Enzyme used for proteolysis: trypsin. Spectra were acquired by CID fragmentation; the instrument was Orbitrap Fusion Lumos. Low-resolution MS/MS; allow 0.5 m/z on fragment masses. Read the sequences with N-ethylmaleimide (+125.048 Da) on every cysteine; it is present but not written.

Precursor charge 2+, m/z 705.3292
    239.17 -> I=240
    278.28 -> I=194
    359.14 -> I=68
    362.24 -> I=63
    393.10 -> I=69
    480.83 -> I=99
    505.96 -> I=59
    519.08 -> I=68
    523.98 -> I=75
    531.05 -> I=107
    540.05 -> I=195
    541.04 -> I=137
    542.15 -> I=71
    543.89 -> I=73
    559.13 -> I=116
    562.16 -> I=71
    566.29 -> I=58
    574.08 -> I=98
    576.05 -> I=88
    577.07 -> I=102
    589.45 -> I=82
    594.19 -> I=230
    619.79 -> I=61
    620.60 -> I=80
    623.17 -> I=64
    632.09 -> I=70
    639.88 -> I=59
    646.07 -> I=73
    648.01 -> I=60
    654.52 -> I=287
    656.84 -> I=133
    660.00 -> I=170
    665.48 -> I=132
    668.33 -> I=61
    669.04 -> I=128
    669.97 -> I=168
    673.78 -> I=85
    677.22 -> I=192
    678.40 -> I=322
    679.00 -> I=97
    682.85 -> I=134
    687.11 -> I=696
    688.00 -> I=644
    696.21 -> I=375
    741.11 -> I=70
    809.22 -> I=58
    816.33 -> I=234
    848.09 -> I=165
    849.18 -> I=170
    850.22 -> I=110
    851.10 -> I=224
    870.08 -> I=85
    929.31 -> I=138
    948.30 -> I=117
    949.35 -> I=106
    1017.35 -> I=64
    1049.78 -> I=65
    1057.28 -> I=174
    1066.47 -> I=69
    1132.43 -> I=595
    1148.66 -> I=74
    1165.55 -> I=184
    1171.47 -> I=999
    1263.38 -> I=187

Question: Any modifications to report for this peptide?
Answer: Negative.

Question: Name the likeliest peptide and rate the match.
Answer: THNQLFEFDMK
Assignment confidence: 0.99

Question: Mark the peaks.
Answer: 239.17 -> b2+; 278.28 -> y2+; 393.10 -> y3+; 540.05 -> y4+; 566.29 -> a5+; 577.07 -> b5-NH3+ or y9-H2O++; 594.19 -> b5+; 669.04 -> y5+; 696.21 -> parent-H2O++; 741.11 -> b6+; 816.33 -> y6+; 929.31 -> y7+; 1017.35 -> b8+; 1057.28 -> y8+; 1132.43 -> b9+; 1171.47 -> y9+; 1263.38 -> b10+